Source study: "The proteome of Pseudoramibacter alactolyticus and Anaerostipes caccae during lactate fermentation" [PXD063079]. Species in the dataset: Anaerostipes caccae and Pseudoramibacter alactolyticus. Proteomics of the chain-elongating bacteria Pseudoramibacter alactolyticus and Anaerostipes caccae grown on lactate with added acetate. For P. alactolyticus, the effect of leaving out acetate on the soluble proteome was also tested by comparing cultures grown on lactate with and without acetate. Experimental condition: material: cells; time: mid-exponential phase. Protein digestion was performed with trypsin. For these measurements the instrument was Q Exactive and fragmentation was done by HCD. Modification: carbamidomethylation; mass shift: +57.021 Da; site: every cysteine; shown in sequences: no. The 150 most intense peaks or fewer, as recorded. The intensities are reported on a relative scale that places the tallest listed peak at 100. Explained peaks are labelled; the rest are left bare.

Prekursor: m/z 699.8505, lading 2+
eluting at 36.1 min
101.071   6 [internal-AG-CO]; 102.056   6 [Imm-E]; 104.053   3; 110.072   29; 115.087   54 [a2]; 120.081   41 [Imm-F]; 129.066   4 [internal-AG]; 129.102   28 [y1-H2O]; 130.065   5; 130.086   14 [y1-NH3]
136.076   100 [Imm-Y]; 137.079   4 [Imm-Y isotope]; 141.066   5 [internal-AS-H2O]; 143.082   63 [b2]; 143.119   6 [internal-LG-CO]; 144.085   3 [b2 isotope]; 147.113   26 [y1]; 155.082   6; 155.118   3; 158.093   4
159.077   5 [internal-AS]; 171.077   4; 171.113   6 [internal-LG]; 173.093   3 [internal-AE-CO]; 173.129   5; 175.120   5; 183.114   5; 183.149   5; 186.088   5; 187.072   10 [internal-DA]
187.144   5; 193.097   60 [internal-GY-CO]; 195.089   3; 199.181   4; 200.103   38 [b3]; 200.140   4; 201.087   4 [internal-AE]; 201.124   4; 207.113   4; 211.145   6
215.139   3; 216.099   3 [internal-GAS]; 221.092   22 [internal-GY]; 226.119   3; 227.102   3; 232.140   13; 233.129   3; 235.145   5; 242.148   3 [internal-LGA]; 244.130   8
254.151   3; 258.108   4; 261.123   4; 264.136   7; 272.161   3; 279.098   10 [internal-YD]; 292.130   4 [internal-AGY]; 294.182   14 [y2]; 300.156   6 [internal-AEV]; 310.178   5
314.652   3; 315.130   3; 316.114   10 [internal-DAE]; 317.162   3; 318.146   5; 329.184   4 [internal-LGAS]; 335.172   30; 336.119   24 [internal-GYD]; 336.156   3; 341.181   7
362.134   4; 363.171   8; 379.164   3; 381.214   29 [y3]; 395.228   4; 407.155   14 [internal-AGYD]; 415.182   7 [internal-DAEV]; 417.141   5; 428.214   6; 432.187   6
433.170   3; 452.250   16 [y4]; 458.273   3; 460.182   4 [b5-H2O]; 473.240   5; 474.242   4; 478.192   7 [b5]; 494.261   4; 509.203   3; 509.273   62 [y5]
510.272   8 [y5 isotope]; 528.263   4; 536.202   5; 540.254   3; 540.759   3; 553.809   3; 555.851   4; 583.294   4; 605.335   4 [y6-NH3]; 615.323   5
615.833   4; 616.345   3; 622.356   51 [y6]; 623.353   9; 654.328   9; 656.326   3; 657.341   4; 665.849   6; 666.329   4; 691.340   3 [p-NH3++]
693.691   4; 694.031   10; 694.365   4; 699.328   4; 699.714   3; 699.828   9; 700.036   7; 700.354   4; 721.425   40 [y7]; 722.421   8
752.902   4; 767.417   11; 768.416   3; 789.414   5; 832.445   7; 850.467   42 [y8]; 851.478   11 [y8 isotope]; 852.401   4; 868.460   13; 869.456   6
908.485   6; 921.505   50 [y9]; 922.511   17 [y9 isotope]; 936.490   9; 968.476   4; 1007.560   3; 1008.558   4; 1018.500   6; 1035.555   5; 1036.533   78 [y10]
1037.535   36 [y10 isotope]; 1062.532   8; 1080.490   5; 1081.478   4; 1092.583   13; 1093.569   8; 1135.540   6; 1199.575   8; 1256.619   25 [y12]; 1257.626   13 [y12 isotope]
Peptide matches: {"AAGYDAEVLGASFK": "99%"}
Modifications: none
Theoretical neutral mass: 1397.6827 Da
Share of listed intensity explained: 66%
Bond coverage: 12 of 13
Protein's organism: Anaerostipes caccae
Precursor neutral mass: 1397.686 Da
Order not fixed by the main ion series: none